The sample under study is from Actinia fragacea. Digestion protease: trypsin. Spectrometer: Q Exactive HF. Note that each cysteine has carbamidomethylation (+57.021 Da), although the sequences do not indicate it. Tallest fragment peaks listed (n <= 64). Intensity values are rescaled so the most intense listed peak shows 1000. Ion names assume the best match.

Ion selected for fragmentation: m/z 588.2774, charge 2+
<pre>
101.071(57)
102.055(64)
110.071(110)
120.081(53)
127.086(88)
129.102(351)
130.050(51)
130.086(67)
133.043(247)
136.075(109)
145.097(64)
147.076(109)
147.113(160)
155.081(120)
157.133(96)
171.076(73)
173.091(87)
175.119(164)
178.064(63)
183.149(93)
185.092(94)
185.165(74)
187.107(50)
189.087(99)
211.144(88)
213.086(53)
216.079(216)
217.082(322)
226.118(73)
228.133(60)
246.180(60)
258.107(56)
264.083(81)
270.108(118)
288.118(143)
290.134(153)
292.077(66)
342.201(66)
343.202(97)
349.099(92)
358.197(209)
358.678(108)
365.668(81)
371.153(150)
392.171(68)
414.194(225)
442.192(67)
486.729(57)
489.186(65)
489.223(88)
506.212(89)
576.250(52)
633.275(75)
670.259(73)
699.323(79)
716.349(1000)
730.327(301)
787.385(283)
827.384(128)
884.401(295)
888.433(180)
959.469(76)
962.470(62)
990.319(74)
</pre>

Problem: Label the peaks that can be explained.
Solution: {"y1": 175.119, "y4": 506.212, "y6": 716.349, "y6++": 358.678, "y7": 787.385, "y8": 888.433, "y9": 959.469, "b2": 217.082, "b3": 288.118, "y4-NH3": 489.186, "y6-NH3": 699.323, "b3-H2O": 270.108, "b4-H2O": 371.153, "b5-H2O": 442.192, "a2": 189.087, "immonium C(cam)": 133.043}

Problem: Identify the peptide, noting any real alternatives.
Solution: TDATAPICGNR 0.99